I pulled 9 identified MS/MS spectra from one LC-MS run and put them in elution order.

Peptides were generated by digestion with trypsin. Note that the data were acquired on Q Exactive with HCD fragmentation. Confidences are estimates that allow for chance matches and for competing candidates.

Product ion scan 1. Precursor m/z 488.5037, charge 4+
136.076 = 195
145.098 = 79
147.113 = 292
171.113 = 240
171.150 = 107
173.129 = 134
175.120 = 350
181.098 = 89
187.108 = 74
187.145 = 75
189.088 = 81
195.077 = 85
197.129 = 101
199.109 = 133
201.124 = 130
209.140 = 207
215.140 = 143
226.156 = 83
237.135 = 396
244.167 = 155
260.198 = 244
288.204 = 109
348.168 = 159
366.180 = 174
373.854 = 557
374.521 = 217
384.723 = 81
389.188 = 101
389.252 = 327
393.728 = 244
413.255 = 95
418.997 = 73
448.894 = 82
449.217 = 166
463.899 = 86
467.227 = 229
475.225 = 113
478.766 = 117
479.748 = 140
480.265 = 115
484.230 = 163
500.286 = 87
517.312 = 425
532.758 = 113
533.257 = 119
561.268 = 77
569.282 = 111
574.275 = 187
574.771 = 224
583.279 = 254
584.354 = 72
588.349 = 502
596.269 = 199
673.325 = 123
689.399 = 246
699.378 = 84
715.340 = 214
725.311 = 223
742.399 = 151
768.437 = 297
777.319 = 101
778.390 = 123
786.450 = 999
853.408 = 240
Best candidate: HVETEEKNPTPTAQTLR
Assignment confidence: 0.99
Fragment matches: internal PT-CO = 171.113, y1 = 175.120, internal PT-H2O = 181.098, internal TL-CO = 187.145, internal TL-H2O = 197.129, internal PT = 199.109, a2 = 209.140, internal TL = 215.140, b2 = 237.135, y2 = 288.204, b3-H2O = 348.168, b3 = 366.180, y7-H2O^2 = 384.723, b10^3 = 389.188, y3 = 389.252, y7^2 = 393.728, b4-H2O = 449.217, b4 = 467.227, b8-H2O^2 = 475.225, b8^2 = 484.230, y4-NH3 = 500.286, y4 = 517.312, b9^2 = 532.758, b9^2 isotope = 533.257, b10-H2O^2 = 574.275, b10-NH3^2 = 574.771, b10^2 = 583.279, y5 = 588.349, b5 = 596.269, b12-H2O^2 = 673.325, y6 = 689.399, b6 = 725.311, y7-H2O = 768.437, y7 = 786.450, b7 = 853.408

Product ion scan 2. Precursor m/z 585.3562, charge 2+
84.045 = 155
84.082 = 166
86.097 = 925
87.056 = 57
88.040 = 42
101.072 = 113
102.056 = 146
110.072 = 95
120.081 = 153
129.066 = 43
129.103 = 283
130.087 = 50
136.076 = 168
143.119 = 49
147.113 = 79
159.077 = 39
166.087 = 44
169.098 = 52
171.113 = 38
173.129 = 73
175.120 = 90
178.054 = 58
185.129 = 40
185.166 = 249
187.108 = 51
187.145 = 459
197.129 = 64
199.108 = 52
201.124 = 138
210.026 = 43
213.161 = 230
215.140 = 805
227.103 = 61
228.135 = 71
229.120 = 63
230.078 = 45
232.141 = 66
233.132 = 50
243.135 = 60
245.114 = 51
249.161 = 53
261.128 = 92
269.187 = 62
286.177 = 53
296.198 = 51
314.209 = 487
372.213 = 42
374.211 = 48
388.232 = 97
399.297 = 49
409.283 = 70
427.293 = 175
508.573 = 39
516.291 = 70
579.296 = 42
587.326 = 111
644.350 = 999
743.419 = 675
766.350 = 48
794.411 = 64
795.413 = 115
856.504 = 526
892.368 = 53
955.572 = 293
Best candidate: TLVLVGAQGVGR
Assignment confidence: 0.99
Fragment matches: Imm-Q-NH3 = 84.045, Imm-L/I = 86.097, Imm-Q = 101.072, internal GA = 129.066, y1 = 175.120, internal LV-CO = 185.166, a2 = 187.145, b2-H2O = 197.129, internal LV = 213.161, b2 = 215.140, internal VGA = 228.135, y2 = 232.141, b3-H2O = 296.198, b3 = 314.209, y8^2 = 372.213, y4 = 388.232, a4 = 399.297, b4-H2O = 409.283, b4 = 427.293, y5 = 516.291, y6 = 587.326, y7 = 644.350, y8 = 743.419, y9 = 856.504, y10 = 955.572

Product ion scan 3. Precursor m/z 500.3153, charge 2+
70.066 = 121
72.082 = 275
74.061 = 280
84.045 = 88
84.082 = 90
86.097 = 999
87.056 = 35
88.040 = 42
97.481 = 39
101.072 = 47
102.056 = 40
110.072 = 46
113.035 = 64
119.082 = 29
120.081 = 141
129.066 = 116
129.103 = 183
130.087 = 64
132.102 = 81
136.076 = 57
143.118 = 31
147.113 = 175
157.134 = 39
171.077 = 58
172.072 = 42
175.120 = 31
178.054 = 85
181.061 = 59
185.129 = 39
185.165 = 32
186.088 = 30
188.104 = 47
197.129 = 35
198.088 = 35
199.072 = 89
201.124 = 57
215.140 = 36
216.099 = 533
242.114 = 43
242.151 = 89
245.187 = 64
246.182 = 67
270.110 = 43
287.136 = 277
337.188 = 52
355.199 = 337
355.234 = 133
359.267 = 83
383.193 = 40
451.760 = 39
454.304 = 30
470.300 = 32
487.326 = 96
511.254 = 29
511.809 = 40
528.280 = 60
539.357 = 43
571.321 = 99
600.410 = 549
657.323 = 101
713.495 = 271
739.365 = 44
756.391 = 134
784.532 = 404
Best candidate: TNAILQLVK
Assignment confidence: 0.99
Fragment matches: Imm-V = 72.082, a1 = 74.061, Imm-Q-NH3 = 84.045, Imm-K-NH3 = 84.082, Imm-L/I = 86.097, Imm-N = 87.056, Imm-Q = 101.072, y1-H2O = 129.103, y1-NH3 = 130.087, y1 = 147.113, internal AI-CO = 157.134, internal AI = 185.129, internal NA = 186.088, a2 = 188.104, b2-H2O = 198.088, b2-NH3 = 199.072, b2 = 216.099, internal LQ = 242.151, y2 = 246.182, b3-NH3 = 270.110, b3 = 287.136, internal ILQ = 355.234, y3 = 359.267, b4-NH3 = 383.193, internal LQLV = 454.304, y4-NH3 = 470.300, y4 = 487.326, y5 = 600.410, y6 = 713.495, y7 = 784.532

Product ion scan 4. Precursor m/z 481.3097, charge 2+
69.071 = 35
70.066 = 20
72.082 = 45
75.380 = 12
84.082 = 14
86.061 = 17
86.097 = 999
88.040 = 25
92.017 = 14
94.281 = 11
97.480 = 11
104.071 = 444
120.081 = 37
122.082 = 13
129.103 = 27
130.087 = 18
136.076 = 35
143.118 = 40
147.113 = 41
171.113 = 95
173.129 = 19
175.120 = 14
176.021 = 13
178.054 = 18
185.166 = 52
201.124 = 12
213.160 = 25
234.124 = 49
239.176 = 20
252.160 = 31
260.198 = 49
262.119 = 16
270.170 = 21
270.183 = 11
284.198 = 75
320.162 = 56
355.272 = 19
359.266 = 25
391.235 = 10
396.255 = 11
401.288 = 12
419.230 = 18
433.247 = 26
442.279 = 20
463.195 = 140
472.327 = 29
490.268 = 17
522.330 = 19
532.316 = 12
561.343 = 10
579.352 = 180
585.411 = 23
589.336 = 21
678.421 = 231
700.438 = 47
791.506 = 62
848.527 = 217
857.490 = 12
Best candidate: IGIVGYVLK
Assignment confidence: 0.99
Fragment matches: Imm-V = 72.082, Imm-K-NH3 = 84.082, Imm-L/I = 86.097, y1-H2O = 129.103, y1-NH3 = 130.087, Imm-Y = 136.076, a2 = 143.118, y1 = 147.113, b2 = 171.113, internal IV-CO = 185.166, internal IV = 213.160, y2 = 260.198, internal GIV = 270.183, b3 = 284.198, internal VGY = 320.162, y3 = 359.266, y7^2 = 396.255, internal VGYV = 419.230, internal IVGY = 433.247, y4 = 522.330, y5 = 579.352, y6 = 678.421, y7 = 791.506, y8 = 848.527

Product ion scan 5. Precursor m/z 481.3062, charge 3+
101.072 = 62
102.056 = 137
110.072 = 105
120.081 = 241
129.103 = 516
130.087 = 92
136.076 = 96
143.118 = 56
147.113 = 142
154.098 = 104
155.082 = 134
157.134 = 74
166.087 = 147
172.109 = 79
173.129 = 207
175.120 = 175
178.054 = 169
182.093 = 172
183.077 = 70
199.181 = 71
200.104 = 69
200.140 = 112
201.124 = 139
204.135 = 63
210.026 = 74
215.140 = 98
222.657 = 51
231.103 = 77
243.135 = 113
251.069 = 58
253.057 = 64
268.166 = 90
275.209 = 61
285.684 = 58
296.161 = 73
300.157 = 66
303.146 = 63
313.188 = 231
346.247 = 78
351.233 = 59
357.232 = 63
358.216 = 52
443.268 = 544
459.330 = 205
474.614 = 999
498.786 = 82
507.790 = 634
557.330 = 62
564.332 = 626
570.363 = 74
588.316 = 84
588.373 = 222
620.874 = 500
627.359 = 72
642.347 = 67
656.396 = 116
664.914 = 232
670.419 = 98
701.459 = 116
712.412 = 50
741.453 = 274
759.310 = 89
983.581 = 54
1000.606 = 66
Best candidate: LSIKDLALELAKK
Assignment confidence: 0.99
Fragment matches: Imm-E = 102.056, y1-H2O = 129.103, y1-NH3 = 130.087, y1 = 147.113, a2 = 173.129, b2 = 201.124, y2 = 275.209, y5-H2O^2 = 285.684, internal DLA = 300.157, y3 = 346.247, y6^2 = 351.233, y4 = 459.330, b5 = 557.330, y5-H2O = 570.363, y5 = 588.373, y12-NH3^2 = 656.396, y12^2 = 664.914, b6 = 670.419, y6 = 701.459, b7 = 741.453, b9 = 983.581, y9 = 1000.606

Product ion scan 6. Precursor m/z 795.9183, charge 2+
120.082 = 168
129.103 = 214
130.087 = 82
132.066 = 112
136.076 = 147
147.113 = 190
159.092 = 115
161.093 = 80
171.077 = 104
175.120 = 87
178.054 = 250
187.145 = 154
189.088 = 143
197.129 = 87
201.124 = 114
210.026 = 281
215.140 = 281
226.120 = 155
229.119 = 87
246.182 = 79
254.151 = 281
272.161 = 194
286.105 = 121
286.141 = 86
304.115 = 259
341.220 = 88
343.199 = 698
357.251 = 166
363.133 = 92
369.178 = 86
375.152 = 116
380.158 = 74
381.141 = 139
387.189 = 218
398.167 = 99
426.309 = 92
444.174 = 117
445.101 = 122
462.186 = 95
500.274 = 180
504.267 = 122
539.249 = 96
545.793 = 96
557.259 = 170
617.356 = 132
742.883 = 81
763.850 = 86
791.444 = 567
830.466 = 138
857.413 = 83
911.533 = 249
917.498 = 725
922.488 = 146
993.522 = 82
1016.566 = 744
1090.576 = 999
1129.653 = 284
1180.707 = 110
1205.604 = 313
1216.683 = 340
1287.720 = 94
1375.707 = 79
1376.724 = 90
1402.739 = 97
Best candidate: STDASLVSNVLEEVK
Assignment confidence: 0.99
Fragment matches: y1-H2O = 129.103, y1-NH3 = 130.087, y1 = 147.113, a2 = 161.093, b2-H2O = 171.077, b2 = 189.088, y2 = 246.182, internal ASL-H2O = 254.151, internal ASL = 272.161, b3-H2O = 286.105, b3 = 304.115, b4 = 375.152, internal DASL = 387.189, b5-H2O = 444.174, b5 = 462.186, y9-NH3^2 = 500.274, y4 = 504.267, b6-H2O = 557.259, y5 = 617.356, y7 = 830.466, y8 = 917.498, y9 = 1016.566, y10 = 1129.653, y11 = 1216.683, y12 = 1287.720, y13 = 1402.739

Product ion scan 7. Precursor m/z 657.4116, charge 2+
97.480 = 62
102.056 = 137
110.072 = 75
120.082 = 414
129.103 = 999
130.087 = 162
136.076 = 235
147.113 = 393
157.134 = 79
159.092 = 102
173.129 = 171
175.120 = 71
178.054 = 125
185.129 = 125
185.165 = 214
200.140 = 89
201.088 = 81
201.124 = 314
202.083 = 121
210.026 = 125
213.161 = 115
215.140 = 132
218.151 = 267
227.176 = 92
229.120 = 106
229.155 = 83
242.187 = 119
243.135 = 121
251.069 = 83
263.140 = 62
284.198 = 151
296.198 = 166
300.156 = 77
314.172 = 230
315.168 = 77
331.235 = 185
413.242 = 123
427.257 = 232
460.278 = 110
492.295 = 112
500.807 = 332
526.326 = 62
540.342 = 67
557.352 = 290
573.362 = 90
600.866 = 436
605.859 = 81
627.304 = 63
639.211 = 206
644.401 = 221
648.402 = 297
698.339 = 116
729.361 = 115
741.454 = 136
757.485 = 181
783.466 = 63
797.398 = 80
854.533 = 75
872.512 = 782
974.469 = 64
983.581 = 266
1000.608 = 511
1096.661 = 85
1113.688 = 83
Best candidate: LSIKDLALELAK
Assignment confidence: 0.99
Fragment matches: Imm-E = 102.056, y1-H2O = 129.103, y1-NH3 = 130.087, y1 = 147.113, internal LA-CO = 157.134, a2 = 173.129, internal LA = 185.129, y2-H2O = 200.140, b2 = 201.124, internal LE-CO = 215.140, y2 = 218.151, internal DL = 229.120, internal IK = 242.187, internal LE = 243.135, b3-H2O = 296.198, internal DLA = 300.156, internal ALE = 314.172, y3 = 331.235, internal DLAL = 413.242, internal LALE = 427.257, y4 = 460.278, b9^2 = 492.295, y9^2 = 500.807, y10^2 = 557.352, y5 = 573.362, y11^2 = 600.866, y6 = 644.401, p-H2O^2 = 648.402, b7 = 741.454, y7 = 757.485, b8 = 854.533, y8 = 872.512, b9 = 983.581, y9 = 1000.608, b10 = 1096.661, y10 = 1113.688

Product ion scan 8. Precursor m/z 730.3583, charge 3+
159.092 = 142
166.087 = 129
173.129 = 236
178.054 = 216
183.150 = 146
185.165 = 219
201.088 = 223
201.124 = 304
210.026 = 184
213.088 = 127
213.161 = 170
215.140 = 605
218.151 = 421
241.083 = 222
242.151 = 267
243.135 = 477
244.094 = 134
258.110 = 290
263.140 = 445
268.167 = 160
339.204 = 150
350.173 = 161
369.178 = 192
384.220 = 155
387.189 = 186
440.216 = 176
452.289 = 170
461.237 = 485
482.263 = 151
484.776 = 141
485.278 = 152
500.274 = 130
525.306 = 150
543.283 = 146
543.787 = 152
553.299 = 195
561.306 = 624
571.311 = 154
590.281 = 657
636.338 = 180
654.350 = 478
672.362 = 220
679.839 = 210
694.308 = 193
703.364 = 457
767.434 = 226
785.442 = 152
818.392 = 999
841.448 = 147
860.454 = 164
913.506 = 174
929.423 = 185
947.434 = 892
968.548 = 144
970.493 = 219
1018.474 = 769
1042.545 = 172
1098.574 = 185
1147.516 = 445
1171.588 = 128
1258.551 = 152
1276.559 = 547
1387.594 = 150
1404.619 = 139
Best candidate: LEGTIGTLQEEAEDLENEAK
Assignment confidence: 0.98
Fragment matches: internal EA = 201.088, y2-NH3 = 201.124, a2 = 215.140, y2 = 218.151, internal LQ = 242.151, b2 = 243.135, internal EN = 244.094, internal QE = 258.110, y4 = 461.237, b6-H2O = 553.299, b6 = 571.311, y5 = 590.281, b7-H2O = 654.350, b7 = 672.362, y6 = 703.364, b8-H2O = 767.434, b8 = 785.442, y7 = 818.392, b9 = 913.506, y8-H2O = 929.423, y8 = 947.434, y9 = 1018.474, b10 = 1042.545, y10 = 1147.516, b11 = 1171.588, y11-H2O = 1258.551, y11 = 1276.559, y12-NH3 = 1387.594, y12 = 1404.619

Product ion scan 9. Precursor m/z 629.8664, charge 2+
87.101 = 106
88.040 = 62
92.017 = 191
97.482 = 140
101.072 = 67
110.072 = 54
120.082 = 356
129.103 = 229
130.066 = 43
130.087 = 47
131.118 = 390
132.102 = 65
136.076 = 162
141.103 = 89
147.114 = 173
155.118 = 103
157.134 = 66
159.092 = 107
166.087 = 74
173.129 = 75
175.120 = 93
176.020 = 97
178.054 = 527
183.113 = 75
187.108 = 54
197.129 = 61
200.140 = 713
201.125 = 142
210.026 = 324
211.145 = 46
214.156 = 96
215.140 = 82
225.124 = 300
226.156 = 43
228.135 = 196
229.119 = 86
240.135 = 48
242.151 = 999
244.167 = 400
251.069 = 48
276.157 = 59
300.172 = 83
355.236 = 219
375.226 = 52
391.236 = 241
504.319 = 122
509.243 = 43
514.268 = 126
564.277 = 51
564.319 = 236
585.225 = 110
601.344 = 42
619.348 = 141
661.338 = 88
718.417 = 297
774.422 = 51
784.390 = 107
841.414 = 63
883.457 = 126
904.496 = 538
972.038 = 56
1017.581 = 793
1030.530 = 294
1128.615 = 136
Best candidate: LQLWVDIFPK
Assignment confidence: 0.99
Fragment matches: Imm-D = 88.040, Imm-Q = 101.072, Imm-F = 120.082, y1-H2O = 129.103, y1-NH3 = 130.087, y1 = 147.114, Imm-W = 159.092, internal DI-CO = 201.125, a2 = 214.156, b2-NH3 = 225.124, y2-H2O = 226.156, internal DI = 229.119, b2 = 242.151, y2 = 244.167, internal LW = 300.172, b3 = 355.236, y3 = 391.236, y4 = 504.319, internal LWVD = 514.268, y9-H2O^2 = 564.319, y5 = 619.348, y6 = 718.417, y7 = 904.496, y8 = 1017.581, y9-NH3 = 1128.615